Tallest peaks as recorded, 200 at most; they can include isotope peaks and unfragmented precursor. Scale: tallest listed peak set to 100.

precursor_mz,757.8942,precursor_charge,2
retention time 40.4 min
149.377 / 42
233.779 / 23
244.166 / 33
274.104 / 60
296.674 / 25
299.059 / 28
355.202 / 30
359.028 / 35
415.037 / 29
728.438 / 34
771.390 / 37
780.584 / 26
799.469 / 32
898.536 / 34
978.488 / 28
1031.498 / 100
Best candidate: SEGANGTVATAAIQPK
ID confidence: good, 90%
PTMs: none
Matched intensity: 37%
Cleavages seen: 5 of 15
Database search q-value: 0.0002
Organism: Homo sapiens
Observed mass: 1513.774 Da
Residues whose order the peaks leave open: S1-G3, A4-T7, T10-Q14, P15-K16
Assigned peaks:
274.104 → b3
898.536 → y9
728.438 → y7
244.166 → y2
799.469 → y8
355.202 → y3-NH3

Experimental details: Source organism: Homo sapiens. The sample: strain: OSU-CLL; material: cells; treatment: alkyne-tagged analog 19; time: 2 h; extract: click-chemistry biotin azide streptavidin pull-down, tryptic digest. Proteins were digested with trypsin. Precursors were fragmented using HCD; instrument: Orbitrap Fusion Lumos.